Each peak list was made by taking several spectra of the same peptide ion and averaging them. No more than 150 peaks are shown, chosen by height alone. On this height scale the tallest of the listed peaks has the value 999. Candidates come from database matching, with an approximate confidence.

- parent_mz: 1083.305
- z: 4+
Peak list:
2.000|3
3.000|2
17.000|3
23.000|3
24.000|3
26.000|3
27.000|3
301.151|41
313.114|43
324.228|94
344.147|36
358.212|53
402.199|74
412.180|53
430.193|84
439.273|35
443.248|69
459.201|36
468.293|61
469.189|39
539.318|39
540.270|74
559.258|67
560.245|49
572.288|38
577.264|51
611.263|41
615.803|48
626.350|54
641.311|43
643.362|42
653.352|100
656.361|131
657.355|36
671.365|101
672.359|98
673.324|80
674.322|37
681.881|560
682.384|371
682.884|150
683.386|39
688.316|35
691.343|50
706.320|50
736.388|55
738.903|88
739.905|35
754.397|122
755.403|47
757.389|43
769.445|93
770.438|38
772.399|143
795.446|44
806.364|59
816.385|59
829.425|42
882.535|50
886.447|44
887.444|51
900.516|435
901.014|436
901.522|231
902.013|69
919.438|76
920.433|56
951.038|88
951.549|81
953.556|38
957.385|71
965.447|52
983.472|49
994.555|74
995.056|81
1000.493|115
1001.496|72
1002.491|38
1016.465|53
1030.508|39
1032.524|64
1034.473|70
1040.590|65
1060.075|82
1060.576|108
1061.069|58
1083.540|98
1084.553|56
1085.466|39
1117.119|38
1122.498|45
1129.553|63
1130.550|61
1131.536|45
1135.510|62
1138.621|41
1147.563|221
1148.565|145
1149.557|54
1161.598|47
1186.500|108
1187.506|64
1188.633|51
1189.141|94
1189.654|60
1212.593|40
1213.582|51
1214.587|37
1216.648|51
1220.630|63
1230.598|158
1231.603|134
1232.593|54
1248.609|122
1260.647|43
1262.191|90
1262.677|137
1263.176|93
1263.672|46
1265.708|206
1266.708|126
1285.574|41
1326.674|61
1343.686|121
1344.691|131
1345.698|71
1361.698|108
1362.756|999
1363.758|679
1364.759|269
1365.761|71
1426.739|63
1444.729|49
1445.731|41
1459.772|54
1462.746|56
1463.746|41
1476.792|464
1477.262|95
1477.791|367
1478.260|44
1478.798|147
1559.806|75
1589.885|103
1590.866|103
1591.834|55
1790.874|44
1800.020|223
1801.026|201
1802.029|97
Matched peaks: y4 at 468.293, y6 at 656.361, y7 at 769.445, y8 at 882.535, y9 at 953.556, y10 at 1040.590, y12 at 1265.708, y13 at 1362.756, y13++ at 681.881, y14 at 1476.792, y14++ at 738.903, y15 at 1589.885, y15++ at 795.446, y17 at 1800.020, y17++ at 900.516, y18++ at 951.038, y19++ at 994.555, y31++ at 1591.834, y36+++ at 1220.630, b4 at 443.248, b6 at 671.365, b7 at 772.399, b8 at 829.425, b9 at 886.447, y14-NH3 at 1459.772, b5-H2O at 540.270, b6-H2O at 653.352, b7-H2O at 754.397, b10-H2O at 983.472, b11-NH3 at 1131.536, b13-H2O at 1344.691, a6 at 643.362, internal PII at 324.228, internal VED at 344.147, y6 M+1 at 657.355, y13++ M+1 at 682.384, y13++ M+2 at 682.884, y13++ M+3 at 683.386, b7-H2O M+1 at 755.403, y7 M+1 at 770.438, y17++ M+1 at 901.014, y17++ M+2 at 901.522, y17++ M+3 at 902.013, y18++ M+1 at 951.549, y19++ M+1 at 995.056, y12 M+1 at 1266.708, b13-H2O M+1 at 1345.698, y13 M+1 at 1363.758, y13 M+2 at 1364.759, y13 M+3 at 1365.761, y14 M+1 at 1477.791, y14 M+2 at 1478.798, y15 M+1 at 1590.866, y17 M+1 at 1801.026, y17 M+2 at 1802.029
Leading candidate: LTVEDLTGGN[+0.9840]FTITN[+0.9840]GGVFGSLM[+15.9949]STPIINPPQSAILGMHAIK - 0.90
Calculated monoisotopic mass: 4329.1913 Da | From protein: Dihydrolipoyllysine-residue succinyltransferase component of 2-oxoglutarate dehydrogenase complex (sucB, P0AFG6) | Protein positions: 311-352 | Protein's organism: Escherichia coli

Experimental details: Organism(s): Escherichia coli. The spectra were recorded with HCD fragmentation.